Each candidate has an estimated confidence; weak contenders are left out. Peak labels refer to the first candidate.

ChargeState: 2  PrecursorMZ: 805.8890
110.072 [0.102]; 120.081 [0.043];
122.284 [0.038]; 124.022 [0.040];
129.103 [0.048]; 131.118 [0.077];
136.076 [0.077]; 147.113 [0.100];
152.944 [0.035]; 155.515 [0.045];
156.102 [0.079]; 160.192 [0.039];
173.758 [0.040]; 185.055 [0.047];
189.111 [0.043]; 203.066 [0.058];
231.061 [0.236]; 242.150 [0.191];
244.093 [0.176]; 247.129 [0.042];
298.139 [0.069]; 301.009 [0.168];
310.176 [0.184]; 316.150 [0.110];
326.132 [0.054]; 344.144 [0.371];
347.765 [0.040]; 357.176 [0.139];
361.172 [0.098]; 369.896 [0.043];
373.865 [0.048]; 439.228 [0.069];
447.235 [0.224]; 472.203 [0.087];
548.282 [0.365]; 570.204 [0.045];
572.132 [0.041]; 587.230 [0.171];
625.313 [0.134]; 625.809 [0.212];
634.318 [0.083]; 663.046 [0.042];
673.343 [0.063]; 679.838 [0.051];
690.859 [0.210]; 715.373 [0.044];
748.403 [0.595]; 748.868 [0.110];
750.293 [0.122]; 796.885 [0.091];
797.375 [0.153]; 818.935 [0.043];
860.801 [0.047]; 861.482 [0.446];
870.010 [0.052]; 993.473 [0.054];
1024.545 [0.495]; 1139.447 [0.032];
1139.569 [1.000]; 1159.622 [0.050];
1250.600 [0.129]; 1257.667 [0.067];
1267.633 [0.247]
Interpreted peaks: 110.072: imm H; 129.103: y1-H2O; 136.076: imm Y; 147.113: y1; 203.066: a2; 231.061: b2; 242.150: int. LQ; 244.093: int. QD; 310.176: y2; 316.150: a3; 326.132: b3-H2O; 344.144: b3; 357.176: int. DLQ; 439.228: int. K(+72.02)TH; 447.235: y3; 472.203: b4; 548.282: y4; 570.204: b5-NH3; 587.230: b5; 625.313: y9-H2O++; 625.809: y9-NH3++; 634.318: y9++; 690.859: y10++; 748.403: y5; 750.293: b6; 796.885: precursor-H2O++; 797.375: precursor-NH3++; 861.482: y6; 1024.545: y7; 1139.569: y8; 1250.600: y9-NH3; 1267.633: y9
Top hit: DDLQDYIK(+72.02)THYK
Assignment confidence: 90%
Modifications: lactylation on K8
Formula: C72H107N17O25
Theoretical neutral mass: 1609.7624 Da
Precursor mass error: +0.6 ppm
Backbone bonds with an ion: 10 of 11
Protein: Mitochondrial-processing peptidase subunit beta (LOC113203431, A0A9C6U1P3)
Residues the ladder does not order: none

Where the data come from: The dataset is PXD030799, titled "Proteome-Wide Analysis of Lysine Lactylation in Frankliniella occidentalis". The sample derives from Frankliniella sp. BIOUG14947-G11. Sample details: material: whole insect; extract: anti-lactyllysine immunoaffinity enrichment. The protein sample was treated with trypsin for digestion. The peptide ions were fragmented by HCD; the mass spectrometer was Q Exactive HF.